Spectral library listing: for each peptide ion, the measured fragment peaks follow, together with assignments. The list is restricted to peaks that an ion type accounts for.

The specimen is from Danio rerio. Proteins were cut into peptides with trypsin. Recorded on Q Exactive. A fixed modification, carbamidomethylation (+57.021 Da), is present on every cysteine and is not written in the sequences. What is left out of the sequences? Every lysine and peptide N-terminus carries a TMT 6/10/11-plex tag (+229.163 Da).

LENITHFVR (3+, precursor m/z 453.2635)
BEGIN PEAKS
110.072 1.000 <imm H>
175.120 0.334 <y1>
230.171 0.576 <tag ion>
315.260 0.335 <a1>
343.256 0.294 <b1>
421.257 0.344 <y3>
472.298 0.864 <b2>
558.315 0.543 <y4>
586.342 0.986 <b3>
END PEAKS
Probability: 0.99

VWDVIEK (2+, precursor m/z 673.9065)
BEGIN PEAKS
230.171 1.000 <tag ion>
301.245 0.522 <a1>
376.276 0.149 <y1>
401.181 0.145 <int. WDV>
630.347 0.464 <b3>
729.414 0.179 <b4>
1018.576 0.151 <y6>
END PEAKS
Probability: 0.98